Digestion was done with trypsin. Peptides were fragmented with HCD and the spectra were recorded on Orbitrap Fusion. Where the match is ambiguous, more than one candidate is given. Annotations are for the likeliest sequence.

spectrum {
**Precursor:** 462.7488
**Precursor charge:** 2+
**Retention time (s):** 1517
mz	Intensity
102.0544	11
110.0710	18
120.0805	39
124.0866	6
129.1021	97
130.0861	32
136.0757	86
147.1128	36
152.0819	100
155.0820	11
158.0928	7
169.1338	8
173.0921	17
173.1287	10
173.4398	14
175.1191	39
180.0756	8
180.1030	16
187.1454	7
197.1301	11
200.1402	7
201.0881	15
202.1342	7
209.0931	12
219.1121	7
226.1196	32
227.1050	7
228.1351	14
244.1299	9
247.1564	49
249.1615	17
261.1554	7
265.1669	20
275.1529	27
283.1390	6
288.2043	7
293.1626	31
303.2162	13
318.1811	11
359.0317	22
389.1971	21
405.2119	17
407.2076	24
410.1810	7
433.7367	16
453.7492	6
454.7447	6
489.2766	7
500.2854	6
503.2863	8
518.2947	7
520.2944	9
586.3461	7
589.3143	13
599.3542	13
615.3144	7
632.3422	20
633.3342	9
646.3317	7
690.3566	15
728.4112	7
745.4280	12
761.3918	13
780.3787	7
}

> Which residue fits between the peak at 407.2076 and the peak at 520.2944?
Gap: 113.0868 | Match: leucine or isoleucine (L/I) | Residue mass: 113.0841

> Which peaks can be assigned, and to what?
y1 +K 147.1128; y2 +N 261.1554; y3 +G 318.1811; y4 +S 405.2119; y5 +L 518.2947; y6 +N 632.3422; y7 +L 745.4280; b1 +[Acetyl]-H 180.0756; b2 +L 293.1626; b3 +N 407.2076; b4 +L 520.2944; y1-H2O 129.1021; y1-NH3 130.0861; y2-NH3 244.1299; y5-H2O 500.2854; y6-NH3 615.3144; y7-NH3 728.4112; b2-H2O 275.1529; b3-H2O 389.1971; b5-H2O 589.3143; b6-H2O 646.3317; a1 152.0819; a2 265.1669; precursor-H2O²⁺ 453.7492; H immonium 110.0710

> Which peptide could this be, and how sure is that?
[Acetyl]-HLNLSGNK 0.90

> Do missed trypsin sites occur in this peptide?
No missed sites.